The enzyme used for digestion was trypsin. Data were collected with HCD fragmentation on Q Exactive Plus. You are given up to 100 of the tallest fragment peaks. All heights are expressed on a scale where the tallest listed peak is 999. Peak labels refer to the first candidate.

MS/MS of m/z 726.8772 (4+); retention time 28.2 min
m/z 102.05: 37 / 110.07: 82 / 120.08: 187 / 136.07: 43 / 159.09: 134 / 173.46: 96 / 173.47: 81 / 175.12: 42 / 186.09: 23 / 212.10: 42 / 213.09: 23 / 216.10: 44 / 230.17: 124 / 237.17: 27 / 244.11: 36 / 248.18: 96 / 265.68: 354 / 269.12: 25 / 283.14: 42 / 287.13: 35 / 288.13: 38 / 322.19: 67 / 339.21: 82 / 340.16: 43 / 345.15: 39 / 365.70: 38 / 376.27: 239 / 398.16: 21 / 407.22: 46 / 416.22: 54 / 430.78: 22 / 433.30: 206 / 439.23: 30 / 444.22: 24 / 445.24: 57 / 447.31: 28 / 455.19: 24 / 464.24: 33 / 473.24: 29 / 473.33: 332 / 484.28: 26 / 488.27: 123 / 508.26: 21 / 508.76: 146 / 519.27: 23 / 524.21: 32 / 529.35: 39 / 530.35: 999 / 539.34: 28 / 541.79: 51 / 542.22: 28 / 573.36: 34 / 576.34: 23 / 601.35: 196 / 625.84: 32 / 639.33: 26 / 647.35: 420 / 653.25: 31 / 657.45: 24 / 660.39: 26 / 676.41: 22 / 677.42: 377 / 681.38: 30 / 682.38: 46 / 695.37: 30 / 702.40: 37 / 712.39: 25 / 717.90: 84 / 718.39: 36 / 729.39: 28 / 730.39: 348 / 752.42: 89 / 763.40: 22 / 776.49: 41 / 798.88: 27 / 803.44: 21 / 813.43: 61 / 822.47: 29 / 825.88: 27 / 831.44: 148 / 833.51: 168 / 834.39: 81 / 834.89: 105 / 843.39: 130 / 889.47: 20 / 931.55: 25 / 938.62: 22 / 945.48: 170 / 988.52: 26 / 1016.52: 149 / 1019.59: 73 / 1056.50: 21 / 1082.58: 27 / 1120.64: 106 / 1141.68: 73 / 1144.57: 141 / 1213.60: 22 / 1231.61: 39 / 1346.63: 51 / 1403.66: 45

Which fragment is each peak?
376.27 = y1 +K[TMT6plex]; 433.30 = y2 +G; 530.35 = y3 +P; 265.68 = y3++; 677.42 = y4 +F; 339.21 = y4++; 776.49 = y5 +V; 833.51 = y6 +G; 1019.59 = y7 +W; 1120.64 = y8 +T; 488.27 = b3 +[TMT6plex]-SGN; 601.35 = b4 +L; 730.39 = b5 +E; 831.44 = b6 +T; 945.48 = b7 +N; 1016.52 = b8 +A; 1144.57 = b9 +Q; 1231.61 = b10 +S; 1346.63 = b11 +D; 1403.66 = b12 +G; 660.39 = y4-NH3; 813.43 = b6-H2O; 1213.60 = b10-H2O; 573.36 = a4; 702.40 = a5; 803.44 = a6; 988.52 = a8; 186.09 = internal NA; 212.10 = internal PN; 216.10 = internal TN; 244.11 = internal WG; 269.12 = internal GPN; 283.14 = internal PNA; 287.13 = internal TNA; 288.13 = internal TW; 340.16 = internal GPNA; 345.15 = internal TWG; 444.22 = internal VTWG; 102.05 = Imm-E; 120.08 = Imm-F; 159.09 = Imm-W; 230.17 = tag ion

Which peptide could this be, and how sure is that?
1) [TMT6plex]-SGNLETNAQSDGPNAVTWGVFPGK[TMT6plex] (99%)

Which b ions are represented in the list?
b3, b4, b5, b6, b7, b8, b9, b10, b11 and b12.

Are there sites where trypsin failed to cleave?
No site was missed.

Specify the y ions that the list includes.
y1, y2, y3, y4, y5, y6, y7 and y8.

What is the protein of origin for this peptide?
Methylenetetrahydrofolate reductase-like protein (CTHT_0033700, G0S5U9, Chaetomium thermophilum), residues 490 to 513.